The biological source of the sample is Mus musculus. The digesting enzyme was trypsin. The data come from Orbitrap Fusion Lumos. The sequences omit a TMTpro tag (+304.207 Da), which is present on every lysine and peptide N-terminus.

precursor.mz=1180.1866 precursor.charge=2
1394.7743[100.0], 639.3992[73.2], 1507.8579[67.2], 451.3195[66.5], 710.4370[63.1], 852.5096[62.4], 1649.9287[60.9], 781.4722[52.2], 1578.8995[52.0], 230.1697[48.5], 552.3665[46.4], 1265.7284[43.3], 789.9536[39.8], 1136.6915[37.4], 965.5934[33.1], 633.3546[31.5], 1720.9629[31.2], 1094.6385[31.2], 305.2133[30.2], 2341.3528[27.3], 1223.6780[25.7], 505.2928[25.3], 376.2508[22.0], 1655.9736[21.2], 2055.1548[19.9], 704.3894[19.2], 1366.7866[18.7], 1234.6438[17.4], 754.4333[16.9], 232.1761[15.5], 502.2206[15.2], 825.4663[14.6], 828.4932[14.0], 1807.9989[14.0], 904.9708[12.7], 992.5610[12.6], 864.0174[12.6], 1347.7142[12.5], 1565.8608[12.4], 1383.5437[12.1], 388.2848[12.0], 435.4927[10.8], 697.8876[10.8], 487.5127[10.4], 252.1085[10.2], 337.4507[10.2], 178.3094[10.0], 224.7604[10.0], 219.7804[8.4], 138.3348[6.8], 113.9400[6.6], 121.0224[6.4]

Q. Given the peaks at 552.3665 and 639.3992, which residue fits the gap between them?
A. They sit 87.0327 apart, and that matches serine (S) (residue mass 87.0320).

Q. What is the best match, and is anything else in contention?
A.
#1 AEQAKEEIAAASTK: very strong

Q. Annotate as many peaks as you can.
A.
451.3195 y1
552.3665 y2
639.3992 y3
710.4370 y4
781.4722 y5
852.5096 y6
965.5934 y7
1094.6385 y8
1223.6780 y9
1655.9736 y10
828.4932 y10 2+
864.0174 y11 2+
992.5610 y13 2+
376.2508 b1
505.2928 b2
633.3546 b3
704.3894 b4
1136.6915 b5
1265.7284 b6
1394.7743 b7
697.8876 b7 2+
1507.8579 b8
754.4333 b8 2+
1578.8995 b9
789.9536 b9 2+
1649.9287 b10
825.4663 b10 2+
1720.9629 b11
1807.9989 b12
1366.7866 a7
305.2133 whole tag

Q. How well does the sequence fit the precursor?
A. Theory gives m/z 1180.1861; the error is then +0.4 ppm.

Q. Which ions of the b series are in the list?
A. b1, b2, b3, b4, b5, b6, b7, b8, b9, b10, b11 and b12.

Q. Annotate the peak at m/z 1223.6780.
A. The m/z 1223.6780 peak is y9, meaning the last 9 residues (EEIAAASTK), charge 1+.

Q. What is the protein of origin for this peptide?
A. Triadin (Trdn, E9Q9K5), residues 420 to 433.